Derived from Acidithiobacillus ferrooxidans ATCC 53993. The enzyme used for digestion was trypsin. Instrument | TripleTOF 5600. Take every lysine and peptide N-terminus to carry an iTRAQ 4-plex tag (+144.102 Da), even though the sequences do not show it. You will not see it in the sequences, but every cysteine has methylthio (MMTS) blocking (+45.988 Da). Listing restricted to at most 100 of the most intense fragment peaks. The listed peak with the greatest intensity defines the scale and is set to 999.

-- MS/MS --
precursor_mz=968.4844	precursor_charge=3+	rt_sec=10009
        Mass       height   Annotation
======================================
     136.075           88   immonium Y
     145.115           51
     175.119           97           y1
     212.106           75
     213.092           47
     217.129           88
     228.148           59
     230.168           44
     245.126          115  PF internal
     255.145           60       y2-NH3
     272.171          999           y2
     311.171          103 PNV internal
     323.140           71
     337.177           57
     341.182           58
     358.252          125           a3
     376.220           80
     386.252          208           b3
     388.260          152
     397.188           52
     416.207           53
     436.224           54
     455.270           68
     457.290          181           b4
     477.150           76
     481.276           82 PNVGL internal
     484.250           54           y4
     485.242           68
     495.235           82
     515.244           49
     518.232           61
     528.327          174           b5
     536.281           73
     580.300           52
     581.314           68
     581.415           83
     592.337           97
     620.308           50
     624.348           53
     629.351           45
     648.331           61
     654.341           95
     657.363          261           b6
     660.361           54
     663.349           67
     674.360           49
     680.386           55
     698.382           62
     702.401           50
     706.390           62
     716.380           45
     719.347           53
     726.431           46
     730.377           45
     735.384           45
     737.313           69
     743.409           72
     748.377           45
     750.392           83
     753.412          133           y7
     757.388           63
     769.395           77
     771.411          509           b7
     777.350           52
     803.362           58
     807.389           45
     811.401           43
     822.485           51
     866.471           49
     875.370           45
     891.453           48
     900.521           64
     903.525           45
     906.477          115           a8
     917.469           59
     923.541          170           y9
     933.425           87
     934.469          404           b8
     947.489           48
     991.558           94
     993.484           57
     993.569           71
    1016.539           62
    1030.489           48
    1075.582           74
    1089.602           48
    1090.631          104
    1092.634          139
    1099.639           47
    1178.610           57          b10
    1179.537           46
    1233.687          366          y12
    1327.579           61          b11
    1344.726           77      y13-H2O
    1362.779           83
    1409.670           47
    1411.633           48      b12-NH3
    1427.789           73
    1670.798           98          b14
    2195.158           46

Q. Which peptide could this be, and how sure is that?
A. AGIAAENYPFCTIEPNVGLVAVPDPR, confident, 99%

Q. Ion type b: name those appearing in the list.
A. b3, b4, b5, b6, b7, b8, b10, b11 and b14.